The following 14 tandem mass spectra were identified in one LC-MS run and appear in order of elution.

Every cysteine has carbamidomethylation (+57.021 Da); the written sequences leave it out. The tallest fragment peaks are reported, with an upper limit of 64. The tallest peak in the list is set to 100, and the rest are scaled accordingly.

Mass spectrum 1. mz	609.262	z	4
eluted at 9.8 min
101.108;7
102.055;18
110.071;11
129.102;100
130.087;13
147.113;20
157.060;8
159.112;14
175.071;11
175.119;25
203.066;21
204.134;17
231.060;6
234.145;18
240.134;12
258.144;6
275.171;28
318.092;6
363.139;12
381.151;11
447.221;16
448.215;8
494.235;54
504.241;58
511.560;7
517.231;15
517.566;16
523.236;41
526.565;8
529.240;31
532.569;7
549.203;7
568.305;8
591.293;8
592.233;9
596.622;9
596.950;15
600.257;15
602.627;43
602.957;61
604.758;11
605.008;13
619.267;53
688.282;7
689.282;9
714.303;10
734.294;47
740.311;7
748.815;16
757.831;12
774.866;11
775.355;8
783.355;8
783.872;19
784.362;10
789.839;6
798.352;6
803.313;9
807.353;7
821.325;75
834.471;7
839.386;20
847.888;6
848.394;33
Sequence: ENHGESSGDKKEESVSDDGGDAGK, 90%
Molecular formula: C94H148N30O46
Intensity explained: 48%
Cleavages seen: 10 of 23
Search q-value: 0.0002
Protein: Uncharacterized protein (AXG93_3903s1030, A0A176VSN3)
Peaks accounted for:
mz,ion
147.113,y1+ +K
204.134,y2+ +G
275.171,y3+ +A
447.221,y5+ +GD
504.241,y6+ +G
619.267,y7+ +D
734.294,y8+ +D
821.325,y9+ +S
381.151,b3+ +ENH
714.303,b13++
807.353,b15++ +SV
129.102,y1-H2O+
130.087,y1-NH3+
258.144,y3-NH3+
803.313,y9-H2O+
363.139,b3-H2O+
549.203,b5-H2O+
748.815,b14-H2O++
798.352,b15-H2O++
102.055,a1+
604.758,p-H2O++++
605.008,p-NH3++++
318.092,SDD internal
101.108,imm(K)
110.071,imm(H)

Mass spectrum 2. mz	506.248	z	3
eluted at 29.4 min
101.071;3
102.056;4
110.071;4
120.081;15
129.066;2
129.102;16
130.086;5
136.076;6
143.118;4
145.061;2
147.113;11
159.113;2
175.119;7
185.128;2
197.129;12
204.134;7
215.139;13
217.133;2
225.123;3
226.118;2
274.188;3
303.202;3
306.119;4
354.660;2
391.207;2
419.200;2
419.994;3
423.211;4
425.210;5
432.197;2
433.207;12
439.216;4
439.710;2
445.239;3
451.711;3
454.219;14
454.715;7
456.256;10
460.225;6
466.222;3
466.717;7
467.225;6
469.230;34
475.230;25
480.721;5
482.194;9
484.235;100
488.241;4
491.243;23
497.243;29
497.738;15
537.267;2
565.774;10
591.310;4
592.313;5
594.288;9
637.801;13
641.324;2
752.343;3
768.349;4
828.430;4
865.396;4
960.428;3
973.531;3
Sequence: ELSGGIDDREPSNK, 99%
Molecular formula: C61H101N19O26
Intensity explained: 19%
Cleavages seen: 8 of 13
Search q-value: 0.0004
Protein: WASH1 WAHD domain-containing protein (AXG93_1474s1280, A0A176WCH1)
Peaks accounted for:
mz,ion
147.113,y1+ +K
445.239,y4+ +PSN
423.211,y7++ +DRE
960.428,y8+ +D
480.721,y8++
537.267,y9++ +I
565.774,y10++ +G
594.288,y11++ +G
637.801,y12++ +S
129.102,y1-H2O+
130.086,y1-NH3+
225.123,b2-H2O+
102.056,a1+
215.139,a2+

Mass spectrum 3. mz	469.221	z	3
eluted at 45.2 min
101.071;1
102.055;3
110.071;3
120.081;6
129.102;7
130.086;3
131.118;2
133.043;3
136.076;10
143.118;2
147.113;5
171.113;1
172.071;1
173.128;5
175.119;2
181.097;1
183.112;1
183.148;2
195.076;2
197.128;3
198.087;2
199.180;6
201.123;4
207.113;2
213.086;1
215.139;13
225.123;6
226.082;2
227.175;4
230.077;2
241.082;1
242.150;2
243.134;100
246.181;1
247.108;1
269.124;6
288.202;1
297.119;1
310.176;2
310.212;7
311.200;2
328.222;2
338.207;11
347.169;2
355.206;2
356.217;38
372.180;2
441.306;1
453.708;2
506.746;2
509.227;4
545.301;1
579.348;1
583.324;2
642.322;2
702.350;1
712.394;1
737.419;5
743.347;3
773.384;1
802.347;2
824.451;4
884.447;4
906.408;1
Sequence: EELQYCLDHAK, 90%
Molecular formula: C60H92N16O21S
Intensity explained: 17%
Cleavages seen: 6 of 10
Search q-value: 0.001
Protein: NADH dehydrogenase [ubiquinone] 1 alpha subcomplex subunit 6 (AXG93_812s1100, A0A176VZI0)
Peaks accounted for:
mz,ion
147.113,y1+ +K
355.206,y3+ +HA
583.324,y5+ +LD
743.347,y6+ +C
906.408,y7+ +Y
453.708,y7++
372.180,b3+ +EEL
129.102,y1-H2O+
130.086,y1-NH3+
201.123,y2-NH3+
509.227,y8-NH3++
241.082,b2-H2O+
102.055,a1+
101.071,imm(Q)
110.071,imm(H)
133.043,imm(C(cam))
136.076,imm(Y)

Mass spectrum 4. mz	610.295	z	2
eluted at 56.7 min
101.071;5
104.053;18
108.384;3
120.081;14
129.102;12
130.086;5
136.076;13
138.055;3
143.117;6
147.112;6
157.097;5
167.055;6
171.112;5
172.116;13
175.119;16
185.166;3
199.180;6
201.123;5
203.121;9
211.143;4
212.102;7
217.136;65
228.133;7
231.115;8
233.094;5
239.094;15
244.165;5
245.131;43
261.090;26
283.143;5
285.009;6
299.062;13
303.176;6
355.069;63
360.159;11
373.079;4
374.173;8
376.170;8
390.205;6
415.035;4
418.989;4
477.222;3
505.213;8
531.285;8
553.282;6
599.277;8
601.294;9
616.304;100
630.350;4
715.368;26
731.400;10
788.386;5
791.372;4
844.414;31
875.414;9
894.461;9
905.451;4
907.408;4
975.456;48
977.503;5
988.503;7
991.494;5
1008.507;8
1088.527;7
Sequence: MLMEVPESQR, 99%
Molecular formula: C50H86N14O17S2
Intensity explained: 57%
Cleavages seen: 8 of 9
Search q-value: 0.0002
Protein: LOB domain-containing protein (Mp_7g17250, A0AAF6C0Q0)
Peaks accounted for:
mz,ion
175.119,y1+ +R
303.176,y2+ +Q
390.205,y3+ +S
616.304,y5+ +PE
715.368,y6+ +V
844.414,y7+ +E
975.456,y8+ +M
1088.527,y9+ +L
245.131,b2+ +ML
376.170,b3+ +M
505.213,b4+ +E
599.277,y5-NH3+
217.136,a2+
477.222,a4+
601.294,p-H2O++
233.094,ME-CO internal
261.090,ME internal
360.159,MEV internal
374.173,LME internal
101.071,imm(Q)
104.053,imm(M)

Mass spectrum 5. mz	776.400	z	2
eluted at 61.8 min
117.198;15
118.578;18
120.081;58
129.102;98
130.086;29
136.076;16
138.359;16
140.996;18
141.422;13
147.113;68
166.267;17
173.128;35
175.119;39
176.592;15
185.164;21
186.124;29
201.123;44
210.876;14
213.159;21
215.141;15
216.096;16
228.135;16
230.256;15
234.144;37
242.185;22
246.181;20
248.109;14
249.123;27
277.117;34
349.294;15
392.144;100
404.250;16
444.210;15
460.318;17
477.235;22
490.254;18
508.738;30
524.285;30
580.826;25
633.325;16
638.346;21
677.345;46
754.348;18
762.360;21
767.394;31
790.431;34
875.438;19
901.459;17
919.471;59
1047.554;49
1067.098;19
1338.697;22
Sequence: FEDLKELGSESAVK, 99%
Molecular formula: C68H110N16O25
Intensity explained: 58%
Cleavages seen: 9 of 13
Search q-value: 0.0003
Peaks accounted for:
mz,ion
147.113,y1+ +K
246.181,y2+ +V
404.250,y4+ +SA
677.345,y7+ +GSE
790.431,y8+ +L
919.471,y9+ +E
1047.554,y10+ +K
524.285,y10++
580.826,y11++ +L
638.346,y12++ +D
277.117,b2+ +FE
392.144,b3+ +D
633.325,b5+ +LK
762.360,b6+ +E
875.438,b7+ +L
129.102,y1-H2O+
130.086,y1-NH3+
901.459,y9-H2O+
249.123,a2+
767.394,p-H2O++
242.185,LK internal
120.081,imm(F)

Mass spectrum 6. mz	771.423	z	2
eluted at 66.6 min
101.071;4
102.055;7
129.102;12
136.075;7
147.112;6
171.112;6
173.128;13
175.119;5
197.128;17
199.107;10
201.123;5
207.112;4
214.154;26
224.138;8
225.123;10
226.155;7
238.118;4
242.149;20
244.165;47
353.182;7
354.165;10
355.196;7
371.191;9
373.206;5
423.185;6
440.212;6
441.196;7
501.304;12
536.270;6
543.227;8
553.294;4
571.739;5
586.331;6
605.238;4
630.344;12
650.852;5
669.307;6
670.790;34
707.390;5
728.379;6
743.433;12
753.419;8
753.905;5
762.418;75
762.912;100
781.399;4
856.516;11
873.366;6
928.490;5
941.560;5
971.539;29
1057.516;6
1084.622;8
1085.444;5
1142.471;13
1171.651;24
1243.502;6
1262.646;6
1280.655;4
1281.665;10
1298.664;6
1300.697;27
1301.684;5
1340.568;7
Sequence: QLESIDIIEKEPK, 99%
Molecular formula: C68H116N16O24
Intensity explained: 73%
Cleavages seen: 12 of 12
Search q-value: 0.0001
Peaks accounted for:
mz,ion
147.112,y1+ +K
244.165,y2+ +P
373.206,y3+ +E
501.304,y4+ +K
630.344,y5+ +E
743.433,y6+ +I
856.516,y7+ +I
971.539,y8+ +D
1084.622,y9+ +I
1171.651,y10+ +S
586.331,y10++
1300.697,y11+ +E
650.852,y11++
707.390,y12++ +L
242.149,b2+ +QL
371.191,b3+ +E
129.102,y1-H2O+
226.155,y2-H2O+
355.196,y3-H2O+
224.138,b2-H2O+
225.123,b2-NH3+
353.182,b3-H2O+
354.165,b3-NH3+
440.212,b4-H2O+
441.196,b4-NH3+
553.294,b5-H2O+
669.307,b6-NH3+
1281.665,b11-NH3+
101.071,a1+
214.154,a2+
762.418,p-H2O++
762.912,p-NH3++
173.128,SI-CO internal
201.123,SI internal
102.055,imm(E)

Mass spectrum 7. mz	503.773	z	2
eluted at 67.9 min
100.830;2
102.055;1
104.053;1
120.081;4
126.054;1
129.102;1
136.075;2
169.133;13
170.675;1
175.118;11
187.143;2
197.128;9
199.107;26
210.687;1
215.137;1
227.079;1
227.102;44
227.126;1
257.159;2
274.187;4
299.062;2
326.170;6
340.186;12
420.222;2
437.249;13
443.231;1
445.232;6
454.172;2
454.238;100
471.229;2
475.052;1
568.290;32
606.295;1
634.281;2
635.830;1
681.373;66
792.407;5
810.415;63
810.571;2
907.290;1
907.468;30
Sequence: VPELMYVR, 99%
Molecular formula: C46H75N11O12S
Intensity explained: 94%
Cleavages seen: 7 of 7
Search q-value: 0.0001
Peaks accounted for:
mz,ion
175.118,y1+ +R
274.187,y2+ +V
437.249,y3+ +Y
568.290,y4+ +M
681.373,y5+ +L
810.415,y6+ +E
907.468,y7+ +P
454.238,y7++
197.128,b2+ +VP
326.170,b3+ +E
257.159,y2-NH3+
420.222,y3-NH3+
792.407,y6-H2O+
445.232,y7-H2O++
169.133,a2+
199.107,PE-CO internal
227.102,PE internal
340.186,PEL internal
471.229,PELM internal
102.055,imm(E)
104.053,imm(M)
136.075,imm(Y)

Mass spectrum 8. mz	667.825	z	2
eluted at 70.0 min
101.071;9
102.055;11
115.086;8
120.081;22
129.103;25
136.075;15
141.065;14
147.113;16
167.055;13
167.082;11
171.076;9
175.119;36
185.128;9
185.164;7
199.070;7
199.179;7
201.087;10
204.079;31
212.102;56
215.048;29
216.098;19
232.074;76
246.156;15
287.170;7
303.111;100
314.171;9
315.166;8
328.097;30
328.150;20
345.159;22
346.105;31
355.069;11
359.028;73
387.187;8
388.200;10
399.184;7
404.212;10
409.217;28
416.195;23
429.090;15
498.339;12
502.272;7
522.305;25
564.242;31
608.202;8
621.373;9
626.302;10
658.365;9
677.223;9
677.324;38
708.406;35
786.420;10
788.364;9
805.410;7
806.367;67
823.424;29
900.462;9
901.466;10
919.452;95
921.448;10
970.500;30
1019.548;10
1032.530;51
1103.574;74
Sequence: ACALLELCQEK, 99%
Molecular formula: C55H95N15O19S2
Intensity explained: 49%
Cleavages seen: 8 of 10
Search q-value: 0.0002
Protein: TAP42-like protein (AXG93_1298s1130, A0A176VZ46)
Peaks accounted for:
mz,ion
147.113,y1+ +K
404.212,y3+ +QE
564.242,y4+ +C
677.324,y5+ +L
806.367,y6+ +E
919.452,y7+ +L
1032.530,y8+ +L
1103.574,y9+ +A
232.074,b2+ +AC
303.111,b3+ +A
416.195,b4+ +L
129.103,y1-H2O+
387.187,y3-NH3+
788.364,y6-H2O+
204.079,a2+
388.200,a4+
185.128,AL internal
345.159,CAL internal
101.071,imm(Q)
102.055,imm(E)
Another precursor seems to contribute: ESM[Oxidation]FDSVIYAR [z=2] - y1+ 175.119, y2+ 246.156, y3+ 409.217, y4+ 522.305, y5+ 621.373, y7+ 823.424, y8+ 970.500

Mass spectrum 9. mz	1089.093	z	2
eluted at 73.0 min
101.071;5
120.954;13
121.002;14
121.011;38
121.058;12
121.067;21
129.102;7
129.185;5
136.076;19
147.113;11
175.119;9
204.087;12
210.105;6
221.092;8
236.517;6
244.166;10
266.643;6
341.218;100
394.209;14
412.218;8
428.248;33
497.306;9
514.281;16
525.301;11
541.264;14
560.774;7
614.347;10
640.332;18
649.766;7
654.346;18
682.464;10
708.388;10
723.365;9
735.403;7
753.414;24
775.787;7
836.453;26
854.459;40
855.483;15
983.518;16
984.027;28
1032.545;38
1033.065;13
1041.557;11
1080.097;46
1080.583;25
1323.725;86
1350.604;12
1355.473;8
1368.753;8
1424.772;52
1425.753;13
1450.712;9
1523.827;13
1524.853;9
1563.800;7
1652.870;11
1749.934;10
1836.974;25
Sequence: LPGGSIEVTPGKGEGAISVSPPK, 99%
Molecular formula: C96H161N25O32
Intensity explained: 67%
Cleavages seen: 14 of 22
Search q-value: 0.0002
Peaks accounted for:
mz,ion
147.113,y1+ +K
244.166,y2+ +P
341.218,y3+ +P
428.248,y4+ +S
614.347,y6+ +SV
855.483,y9+ +GAI
1041.557,y11+ +GE
1323.725,y14+ +PGK
1424.772,y15+ +T
1523.827,y16+ +V
1652.870,y17+ +E
984.027,y21++
1032.545,y22++ +P
412.218,b5+
525.301,b6+ +I
654.346,b7+ +E
753.414,b8+ +V
854.459,b9+ +T
1749.934,b19+
1836.974,b20+ +S
129.102,y1-H2O+
394.209,b5-H2O+
735.403,b8-H2O+
836.453,b9-H2O+
497.306,a6+
1080.097,p-H2O++
1080.583,p-NH3++
541.264,PGGSIE internal

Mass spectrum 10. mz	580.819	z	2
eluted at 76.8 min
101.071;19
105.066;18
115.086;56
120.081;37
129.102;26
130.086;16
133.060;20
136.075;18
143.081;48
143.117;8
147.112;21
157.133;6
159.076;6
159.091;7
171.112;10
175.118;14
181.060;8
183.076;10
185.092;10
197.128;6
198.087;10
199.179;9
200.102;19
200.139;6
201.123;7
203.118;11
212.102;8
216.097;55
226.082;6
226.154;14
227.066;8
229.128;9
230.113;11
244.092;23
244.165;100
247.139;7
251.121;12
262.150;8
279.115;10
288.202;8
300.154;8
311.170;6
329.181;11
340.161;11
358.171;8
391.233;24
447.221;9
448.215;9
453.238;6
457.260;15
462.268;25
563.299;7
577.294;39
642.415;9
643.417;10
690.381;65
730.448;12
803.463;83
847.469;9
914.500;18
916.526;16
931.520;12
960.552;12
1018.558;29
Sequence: AASQLLDAFPK, 99%
Molecular formula: C53H85N13O16
Intensity explained: 68%
Cleavages seen: 9 of 10
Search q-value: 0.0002
Peaks accounted for:
mz,ion
147.112,y1+ +K
244.165,y2+ +P
391.233,y3+ +F
462.268,y4+ +A
577.294,y5+ +D
690.381,y6+ +L
803.463,y7+ +L
931.520,y8+ +Q
1018.558,y9+ +S
143.081,b2+ +AA
230.113,b3+ +S
358.171,b4+ +Q
129.102,y1-H2O+
130.086,y1-NH3+
226.154,y2-H2O+
914.500,y8-NH3+
457.260,y8-H2O++
212.102,b3-H2O+
340.161,b4-H2O+
115.086,a2+
159.076,AS internal
198.087,SQ-H2O internal
216.097,SQ internal
300.154,LDA internal
311.170,SQL-H2O internal
329.181,SQL internal
447.221,LDAF internal
101.071,imm(Q)
120.081,imm(F)

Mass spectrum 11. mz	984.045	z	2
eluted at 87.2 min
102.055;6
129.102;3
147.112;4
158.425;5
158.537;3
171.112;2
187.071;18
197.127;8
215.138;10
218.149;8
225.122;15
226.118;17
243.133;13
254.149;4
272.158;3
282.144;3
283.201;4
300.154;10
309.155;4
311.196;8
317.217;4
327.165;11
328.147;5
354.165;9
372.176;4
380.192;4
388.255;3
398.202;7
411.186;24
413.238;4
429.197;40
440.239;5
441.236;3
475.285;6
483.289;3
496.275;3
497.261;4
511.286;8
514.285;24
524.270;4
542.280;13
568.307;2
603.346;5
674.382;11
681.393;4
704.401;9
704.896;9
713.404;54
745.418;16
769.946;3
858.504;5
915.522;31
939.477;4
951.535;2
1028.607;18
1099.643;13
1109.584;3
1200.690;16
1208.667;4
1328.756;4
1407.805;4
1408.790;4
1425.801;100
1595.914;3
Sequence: EIEGLPQTALGLAAQSAVAK, 99%
Molecular formula: C86H147N23O29
Intensity explained: 88%
Cleavages seen: 18 of 19
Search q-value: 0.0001
Protein: oligopeptidase A (AXG93_4079s1310, A0A176VT97)
Peaks accounted for:
mz,ion
147.112,y1+ +K
218.149,y2+ +A
317.217,y3+ +V
388.255,y4+ +A
475.285,y5+ +S
603.346,y6+ +Q
674.382,y7+ +A
745.418,y8+ +A
858.504,y9+ +L
915.522,y10+ +G
1028.607,y11+ +L
1099.643,y12+ +A
1200.690,y13+ +T
1328.756,y14+ +Q
1425.801,y15+ +P
713.404,y15++
769.946,y16++ +L
1595.914,y17+ +G
243.133,b2+ +EI
372.176,b3+ +E
429.197,b4+ +G
542.280,b5+ +L
939.477,b9+
1109.584,b11+ +LG
129.102,y1-H2O+
704.401,y15-H2O++
704.896,y15-NH3++
225.122,b2-H2O+
354.165,b3-H2O+
411.186,b4-H2O+
524.270,b5-H2O+
102.055,a1+
215.138,a2+
514.285,a5+
171.112,GL internal
187.071,EG internal
226.118,PQ internal
282.144,IEG-H2O internal
300.154,IEG internal
309.155,PQT-H2O internal
327.165,PQT internal
398.202,PQTA internal
413.238,IEGL internal
511.286,PQTAL internal
568.307,PQTALG internal

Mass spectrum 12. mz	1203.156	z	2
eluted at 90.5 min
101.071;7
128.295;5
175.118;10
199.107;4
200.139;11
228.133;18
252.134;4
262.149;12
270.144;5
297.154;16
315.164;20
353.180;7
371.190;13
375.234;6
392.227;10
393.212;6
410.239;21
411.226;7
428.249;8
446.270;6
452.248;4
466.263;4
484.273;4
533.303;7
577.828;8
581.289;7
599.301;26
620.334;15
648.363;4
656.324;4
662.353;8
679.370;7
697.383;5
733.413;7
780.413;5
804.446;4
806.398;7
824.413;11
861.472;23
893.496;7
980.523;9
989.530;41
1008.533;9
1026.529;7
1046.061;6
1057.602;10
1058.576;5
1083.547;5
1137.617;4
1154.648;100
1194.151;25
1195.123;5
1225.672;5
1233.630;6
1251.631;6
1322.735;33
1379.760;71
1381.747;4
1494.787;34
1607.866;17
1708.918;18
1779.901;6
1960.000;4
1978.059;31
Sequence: QVSLPTATLDGPAPPVGALSSALSR, 99%
Molecular formula: C105H177N29O35
Intensity explained: 87%
Cleavages seen: 20 of 24
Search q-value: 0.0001
Protein: 1-deoxy-D-xylulose-5-phosphate synthase (AXG93_909s1130, A0A176VFQ7)
Peaks accounted for:
mz,ion
175.118,y1+ +R
262.149,y2+ +S
375.234,y3+ +L
446.270,y4+ +A
533.303,y5+ +S
620.334,y6+ +S
733.413,y7+ +L
804.446,y8+ +A
861.472,y9+ +G
1057.602,y11+ +PV
1154.648,y12+ +P
577.828,y12++
1225.672,y13+ +A
1322.735,y14+ +P
1379.760,y15+ +G
1494.787,y16+ +D
1607.866,y17+ +L
1708.918,y18+ +T
1978.059,y21+ +PTA
989.530,y21++
1046.061,y22++ +L
228.133,b2+ +QV
315.164,b3+ +S
428.249,b4+ +L
697.383,b7+ +PTA
1026.529,b10+ +TLD
1083.547,b11+ +G
1960.000,b21+
1137.617,y12-NH3+
980.523,y21-H2O++
297.154,b3-H2O+
410.239,b4-H2O+
411.226,b4-NH3+
679.370,b7-H2O+
780.413,b8-H2O+
893.496,b9-H2O+
1008.533,b10-H2O+
1233.630,b13-H2O+
101.071,a1+
200.139,a2+
1194.151,p-H2O++
199.107,PT internal
252.134,PTA-H2O internal
270.144,PTA internal
371.190,PTAT internal
484.273,PTATL internal
599.301,PTATLD internal

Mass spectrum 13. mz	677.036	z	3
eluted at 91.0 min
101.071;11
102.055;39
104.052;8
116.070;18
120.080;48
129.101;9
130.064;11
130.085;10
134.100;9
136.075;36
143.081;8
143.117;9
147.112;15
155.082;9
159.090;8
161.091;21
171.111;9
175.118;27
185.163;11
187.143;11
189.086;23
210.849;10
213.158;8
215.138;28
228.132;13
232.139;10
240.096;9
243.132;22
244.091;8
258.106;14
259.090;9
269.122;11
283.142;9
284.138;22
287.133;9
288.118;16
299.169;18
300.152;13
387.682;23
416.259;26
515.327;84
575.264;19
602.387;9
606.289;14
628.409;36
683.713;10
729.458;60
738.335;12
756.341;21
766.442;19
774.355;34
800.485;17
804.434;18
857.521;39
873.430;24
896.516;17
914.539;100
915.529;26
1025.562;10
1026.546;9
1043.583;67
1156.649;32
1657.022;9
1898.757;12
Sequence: STSEAVQAVIEGGATIVQIR, 99%
Molecular formula: C86H149N25O31
Intensity explained: 68%
Cleavages seen: 13 of 19
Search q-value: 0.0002
Peaks accounted for:
mz,ion
175.118,y1+ +R
416.259,y3+ +QI
515.327,y4+ +V
628.409,y5+ +I
729.458,y6+ +T
800.485,y7+ +A
857.521,y8+ +G
914.539,y9+ +G
1043.583,y10+ +E
1156.649,y11+ +I
189.086,b2+ +ST
575.264,b6+
774.355,b8+ +QA
873.430,b9+ +V
896.516,y9-H2O+
1025.562,y10-H2O+
1026.546,y10-NH3+
258.106,b3-H2O+
756.341,b8-H2O+
161.091,a2+
143.117,AV-CO internal
171.111,AV internal
185.163,VI-CO internal
187.143,TI-CO internal
213.158,VI internal
215.138,TI internal
228.132,VQ internal
243.132,IE internal
244.091,EGG internal
287.133,GGAT internal
288.118,SEA internal
299.169,AVQ internal
300.152,EAV internal
101.071,imm(Q)
102.055,imm(E)

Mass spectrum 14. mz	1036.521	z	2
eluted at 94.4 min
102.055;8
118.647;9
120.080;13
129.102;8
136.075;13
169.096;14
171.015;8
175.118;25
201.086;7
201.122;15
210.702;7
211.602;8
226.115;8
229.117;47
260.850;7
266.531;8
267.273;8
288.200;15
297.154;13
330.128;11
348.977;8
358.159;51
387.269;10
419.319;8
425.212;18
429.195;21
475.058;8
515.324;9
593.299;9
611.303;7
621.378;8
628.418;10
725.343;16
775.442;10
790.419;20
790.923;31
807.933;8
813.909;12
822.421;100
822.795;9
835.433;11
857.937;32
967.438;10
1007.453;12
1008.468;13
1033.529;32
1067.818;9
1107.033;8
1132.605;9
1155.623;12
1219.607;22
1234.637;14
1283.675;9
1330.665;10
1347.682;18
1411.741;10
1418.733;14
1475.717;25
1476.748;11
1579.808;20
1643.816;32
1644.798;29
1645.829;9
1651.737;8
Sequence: VEEAPAGAQSVEEM[Oxidation]LQVLR, 99%
Molecular formula: C87H146N24O32S
Intensity explained: 64%
Cleavages seen: 13 of 18
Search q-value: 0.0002
Peaks accounted for:
mz,ion
175.118,y1+ +R
288.200,y2+ +L
387.269,y3+ +V
515.324,y4+ +Q
628.418,y5+ +L
775.442,y6+ +M[Oxidation]
1033.529,y8+ +EE
1132.605,y9+ +V
1347.682,y11+ +QS
1418.733,y12+ +A
1643.816,y15+ +PAG
822.421,y15++
857.937,y16++ +A
229.117,b2+ +VE
358.159,b3+ +E
429.195,b4+ +A
725.343,b8+
1155.623,y10-CH4SO+
1330.665,y11-NH3+
1411.741,y13-CH4SO+
790.419,y15-CH4SO++
813.909,y15-NH3++
201.122,a2+
169.096,AP internal
201.086,EA internal
226.115,PAG internal
297.154,APAG internal
330.128,EEA internal
425.212,PAGAQ internal
102.055,imm(E)
790.923,y15-CH4SO++ isotope

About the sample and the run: The sample material stems from Marchantia polymorpha. The study compares Marchantia polymorpha knock-down mutants of the FERONIA homolog (Mpfer-1) and the MARIS homolog (Mpmri-1) with wild-type Tak-1 and Tak-2 by transcriptomics and proteomics. It asks how these cell wall integrity components regulate defense and abscisic acid responses. The sample: run type: fraction series; material: thallus with rhizoids; pooled conditions: Tak-1, Tak-2, Mpfer-1, Mpmri-1; extract: strong cation exchange fractionation; fraction: SCX fraction 6. The enzyme used for digestion was trypsin. Instrument = Q Exactive Plus; fragmentation = HCD.